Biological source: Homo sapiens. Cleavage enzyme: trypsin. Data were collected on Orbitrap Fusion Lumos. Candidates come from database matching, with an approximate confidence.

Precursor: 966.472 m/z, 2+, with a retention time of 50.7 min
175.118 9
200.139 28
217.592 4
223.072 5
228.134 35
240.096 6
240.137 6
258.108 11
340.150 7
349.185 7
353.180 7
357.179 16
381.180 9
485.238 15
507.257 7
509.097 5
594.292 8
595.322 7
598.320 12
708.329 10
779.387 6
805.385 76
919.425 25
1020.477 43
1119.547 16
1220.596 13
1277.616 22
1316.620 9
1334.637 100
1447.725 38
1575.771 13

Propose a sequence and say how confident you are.
NLEQLGGTVTNPGGSGTSSR, 99%

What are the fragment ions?
175.12 is y1, 200.14 is a2, 228.13 is b2, 258.11 is internal EQ, 340.15 is b3-NH3, 349.19 is y3, 357.18 is b3, 485.24 is b4, 507.26 is y5, 594.29 is y6, 598.32 is b5, 708.33 is y8, 779.39 is y17-H2O++, 805.39 is y9, 919.43 is y10, 1020.48 is y11, 1119.55 is y12, 1220.60 is y13, 1277.62 is y14, 1316.62 is y15-H2O, 1334.64 is y15, 1447.73 is y16, 1575.77 is y17

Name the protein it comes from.
Syntaxin-binding protein 2 (STXBP2, Q15833), residues 440 to 459.

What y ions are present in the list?
y1, y3, y5, y6, y8, y9, y10, y11, y12, y13, y14, y15, y16 and y17.